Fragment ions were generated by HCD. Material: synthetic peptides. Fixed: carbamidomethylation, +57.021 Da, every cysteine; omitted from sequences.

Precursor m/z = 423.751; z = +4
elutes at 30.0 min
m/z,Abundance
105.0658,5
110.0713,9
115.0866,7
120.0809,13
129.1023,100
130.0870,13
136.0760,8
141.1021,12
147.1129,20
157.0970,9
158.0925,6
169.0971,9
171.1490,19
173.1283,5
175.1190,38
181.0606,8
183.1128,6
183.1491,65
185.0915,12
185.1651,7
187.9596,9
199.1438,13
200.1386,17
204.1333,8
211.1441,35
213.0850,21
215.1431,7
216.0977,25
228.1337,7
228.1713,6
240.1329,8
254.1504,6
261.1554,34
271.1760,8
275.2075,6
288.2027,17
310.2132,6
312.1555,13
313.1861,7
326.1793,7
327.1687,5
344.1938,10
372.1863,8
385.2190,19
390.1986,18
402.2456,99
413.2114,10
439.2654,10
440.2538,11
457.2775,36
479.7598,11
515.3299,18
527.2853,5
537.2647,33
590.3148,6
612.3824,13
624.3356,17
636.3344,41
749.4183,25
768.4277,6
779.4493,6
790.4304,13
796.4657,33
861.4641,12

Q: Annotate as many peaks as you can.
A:
158.0925,y1-NH3
175.1190,y1
216.0977,b2
271.1760,y2-NH3
288.2027,y2
312.1555,int PDV
313.1861,int KPS
326.1793,b3-H2O
327.1687,b3-NH3
344.1938,b3
385.2190,y3-NH3
402.2456,y3
439.2654,b4-H2O
440.2538,b4-NH3
457.2775,b4
515.3299,y4
612.3824,y5
624.3356,int PDVKPS
768.4277,b7
796.4657,y7

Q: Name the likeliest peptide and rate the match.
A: SQKLPDVKPSPINLR
Chance of being right: 99%